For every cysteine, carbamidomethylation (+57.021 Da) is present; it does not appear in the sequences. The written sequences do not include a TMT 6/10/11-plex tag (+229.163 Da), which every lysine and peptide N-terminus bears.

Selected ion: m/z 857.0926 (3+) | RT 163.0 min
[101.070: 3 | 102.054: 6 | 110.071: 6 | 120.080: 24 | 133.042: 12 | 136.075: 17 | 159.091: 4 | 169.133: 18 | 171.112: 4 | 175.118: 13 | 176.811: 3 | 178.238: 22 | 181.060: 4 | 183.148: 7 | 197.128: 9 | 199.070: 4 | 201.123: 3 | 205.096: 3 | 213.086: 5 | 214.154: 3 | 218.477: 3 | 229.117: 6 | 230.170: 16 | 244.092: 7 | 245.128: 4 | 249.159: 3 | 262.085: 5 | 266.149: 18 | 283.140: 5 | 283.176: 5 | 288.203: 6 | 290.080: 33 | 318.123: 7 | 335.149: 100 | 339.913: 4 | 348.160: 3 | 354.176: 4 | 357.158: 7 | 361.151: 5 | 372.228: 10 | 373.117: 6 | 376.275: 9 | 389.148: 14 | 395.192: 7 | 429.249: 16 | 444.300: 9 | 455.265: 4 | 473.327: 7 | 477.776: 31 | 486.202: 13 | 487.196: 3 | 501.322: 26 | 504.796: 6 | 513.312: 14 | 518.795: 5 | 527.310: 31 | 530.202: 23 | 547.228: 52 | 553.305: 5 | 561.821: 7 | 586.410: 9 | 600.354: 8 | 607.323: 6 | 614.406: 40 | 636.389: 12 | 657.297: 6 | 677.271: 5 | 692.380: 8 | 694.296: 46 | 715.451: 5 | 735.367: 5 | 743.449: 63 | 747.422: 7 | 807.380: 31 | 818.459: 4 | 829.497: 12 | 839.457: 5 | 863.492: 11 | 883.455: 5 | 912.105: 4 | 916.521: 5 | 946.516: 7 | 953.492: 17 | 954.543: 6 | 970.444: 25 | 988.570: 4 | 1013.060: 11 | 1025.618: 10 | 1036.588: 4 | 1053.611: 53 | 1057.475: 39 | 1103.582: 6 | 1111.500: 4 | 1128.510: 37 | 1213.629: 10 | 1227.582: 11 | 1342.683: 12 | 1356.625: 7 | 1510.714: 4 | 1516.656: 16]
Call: TLGIENPVCEVASYLFPDCR
How sure: 99%
Mods: only the fixed ones; Calculated monoisotopic mass: 2568.2555 Da; Error: +0.2 ppm; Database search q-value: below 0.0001; Source protein: Malonyl-CoA:ACP transacylase (MAT) domain-containing protein (MCAT, A0ABI7ZQP1); Position in protein: 217-236; Observed mass: 2568.256 Da; Stretches of unproven order: T1-L2, N6-P7, P17-D18
Peak annotations: 102.054 -> imm(E), 120.080 -> imm(F), 133.042 -> imm(C(cam)), 136.075 -> imm(Y), 169.133 -> int(PV-CO), 171.112 -> int(LG), 175.118 -> y1, 197.128 -> int(PV), 201.123 -> int(EV-CO), 213.086 -> int(PD), 229.117 -> int(EV), 230.170 -> whole tag, 244.092 -> int(EN), 245.128 -> int(FP), 262.085 -> int(CE-CO), 290.080 -> int(CE), 318.123 -> y2-NH3, 335.149 -> y2, 357.158 -> int(PVC), 373.117 -> int(PDC), 389.148 -> int(VCE), 395.192 -> y6-H2O++, 444.300 -> b2, 473.327 -> a3, 486.202 -> int(PVCE), 501.322 -> b3, 530.202 -> y4-NH3, 547.228 -> y4, 586.410 -> a4, 614.406 -> b4, 677.271 -> y5-NH3, 694.296 -> y5, 715.451 -> a5, 743.449 -> b5, 807.380 -> y6, 954.543 -> b7, 970.444 -> y7, 1025.618 -> a8, 1036.588 -> b8-NH3, 1053.611 -> b8, 1057.475 -> y8, 1128.510 -> y9, 1227.582 -> y10, 1342.683 -> b10, 1356.625 -> y11, 1516.656 -> y12

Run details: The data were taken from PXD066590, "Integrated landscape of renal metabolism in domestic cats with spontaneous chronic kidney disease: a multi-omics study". Material from Felis catus was analysed. Sample conditions: material: kidney cortex. Proteolysis was carried out with trypsin. The experiment used Orbitrap Fusion Lumos as its mass spectrometer.